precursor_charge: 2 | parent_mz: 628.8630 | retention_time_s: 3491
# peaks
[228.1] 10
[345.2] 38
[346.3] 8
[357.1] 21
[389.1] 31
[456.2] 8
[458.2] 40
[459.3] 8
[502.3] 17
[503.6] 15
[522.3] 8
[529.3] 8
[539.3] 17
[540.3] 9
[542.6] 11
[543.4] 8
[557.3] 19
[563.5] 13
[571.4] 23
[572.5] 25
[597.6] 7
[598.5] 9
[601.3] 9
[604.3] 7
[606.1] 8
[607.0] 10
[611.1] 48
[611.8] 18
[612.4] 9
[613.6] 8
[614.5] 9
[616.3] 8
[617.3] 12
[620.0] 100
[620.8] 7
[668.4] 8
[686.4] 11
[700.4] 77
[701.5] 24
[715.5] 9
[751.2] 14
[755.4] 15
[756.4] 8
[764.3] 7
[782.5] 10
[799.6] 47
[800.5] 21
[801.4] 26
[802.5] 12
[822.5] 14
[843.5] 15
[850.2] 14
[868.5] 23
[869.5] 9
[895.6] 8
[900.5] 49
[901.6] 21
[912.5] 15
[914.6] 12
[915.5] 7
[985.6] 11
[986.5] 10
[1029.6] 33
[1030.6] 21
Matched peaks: 345.2 [y(3) +GLR] | 571.4 [y(5) +II] | 700.4 [y(6) +E] | 799.6 [y(7) +V] | 900.5 [y(8) +T] | 1029.6 [y(9) +E] | 572.5 [y(10)^2+ +N] | 228.1 [b(2) +IN] | 357.1 [b(3) +E] | 557.3 [b(5) +TV] | 686.4 [b(6) +E] | 912.5 [b(8) +II] | 539.3 [b(5)-H2O] | 895.6 [b(8)-NH3] | 529.3 [a(5)] | 458.2 [b(4) or y(4)] | 782.5 [y(7)-NH3 or b(7)-NH3] | 620.0 [prec-H2O^2+] | 701.5 [y(6) isotope] | 800.5 [y(7) isotope] | 901.6 [y(8) isotope] | 1030.6 [y(9) isotope]
Top hit: INETVEIIGLR
Probability: 99%
Modifications: none; Molecular formula: C55H97N15O18; Error: -1.7 ppm; Neutral mass: 1255.711 Da; Stretches of unproven order: G9-R11

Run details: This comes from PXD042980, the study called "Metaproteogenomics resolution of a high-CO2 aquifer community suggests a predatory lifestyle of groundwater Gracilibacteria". Recorded for this sample: organism: groundwater microbial community; material: filtered groundwater biomass; setting: high-CO2 cold-water geyser groundwater; extract: SDS protein extract, in-gel tryptic digest. Protease: trypsin. Acquisition: CID on LTQ Orbitrap Elite. Expect fragment mass errors of up to 0.5 m/z.